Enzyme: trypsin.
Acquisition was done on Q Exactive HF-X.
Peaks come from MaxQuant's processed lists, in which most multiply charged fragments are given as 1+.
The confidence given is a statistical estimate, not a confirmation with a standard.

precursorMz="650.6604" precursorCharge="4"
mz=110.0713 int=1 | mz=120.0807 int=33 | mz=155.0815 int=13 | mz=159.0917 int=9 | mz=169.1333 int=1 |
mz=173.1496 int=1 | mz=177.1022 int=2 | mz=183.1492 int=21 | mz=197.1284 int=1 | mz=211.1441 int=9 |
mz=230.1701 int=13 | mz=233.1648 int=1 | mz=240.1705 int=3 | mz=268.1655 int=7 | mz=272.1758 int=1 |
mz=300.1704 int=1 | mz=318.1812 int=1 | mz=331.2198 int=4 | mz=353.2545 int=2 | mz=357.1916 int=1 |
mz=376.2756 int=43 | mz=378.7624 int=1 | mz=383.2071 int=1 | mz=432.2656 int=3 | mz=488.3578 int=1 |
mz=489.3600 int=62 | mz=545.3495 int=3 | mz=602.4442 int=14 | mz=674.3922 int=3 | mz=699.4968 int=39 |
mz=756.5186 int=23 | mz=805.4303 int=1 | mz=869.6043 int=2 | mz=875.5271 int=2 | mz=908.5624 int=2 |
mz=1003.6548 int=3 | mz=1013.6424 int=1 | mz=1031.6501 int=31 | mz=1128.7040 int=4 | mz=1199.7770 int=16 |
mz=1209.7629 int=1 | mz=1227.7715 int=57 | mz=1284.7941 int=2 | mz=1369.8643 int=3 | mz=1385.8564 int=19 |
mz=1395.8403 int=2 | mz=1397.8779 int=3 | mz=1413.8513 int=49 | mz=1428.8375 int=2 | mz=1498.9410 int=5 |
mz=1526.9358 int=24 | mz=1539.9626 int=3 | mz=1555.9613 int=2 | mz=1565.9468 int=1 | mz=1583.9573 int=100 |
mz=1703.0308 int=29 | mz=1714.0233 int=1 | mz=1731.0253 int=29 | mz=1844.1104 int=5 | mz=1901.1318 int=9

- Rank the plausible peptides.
  * [TMT6plex]-TTIEK[TMT6plex]PVWLGFLGPIIK[TMT6plex]: 99%

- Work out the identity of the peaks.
  b_10 at 1583.96 | y_2 at 489.36 | b_7 at 1227.77 | b_8 at 1413.85 | y_1 at 376.28 | y_4 at 699.50 | F immonium at 120.08 | b_5 at 1031.65 | b_11 at 1731.03 | a_11 at 1703.03 | b_9 at 1526.94 | y_5 at 756.52 | int PI-CO at 183.15 | a_8 at 1385.86 | a_7 at 1199.78 | y_3 at 602.44 | int GP at 155.08 | intact tag at 230.17 | b_13 at 1901.13 | int PI at 211.14 | W immonium at 159.09 | int LGP at 268.17 | a_9 at 1498.94 | b_12 at 1844.11 | b_1 at 331.22 | b_6 at 1128.70 | b_4 at 674.39 | b_2 at 432.27 | a_5 at 1003.65 | b_3 at 545.35 | y_6 at 869.60 | a_10 at 1555.96 | b_8-H2O at 1395.84 | b_7-H2O at 1209.76 | int PVW at 383.21 | int WL-CO at 272.18 | int PV-CO at 169.13 | b_10-H2O at 1565.95 | int LGF at 318.18 | int WLG at 357.19 | int WL at 300.17 | b_5-H2O at 1013.64 | int PV at 197.13 | y_5 2+ at 378.76

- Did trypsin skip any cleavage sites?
  Zero.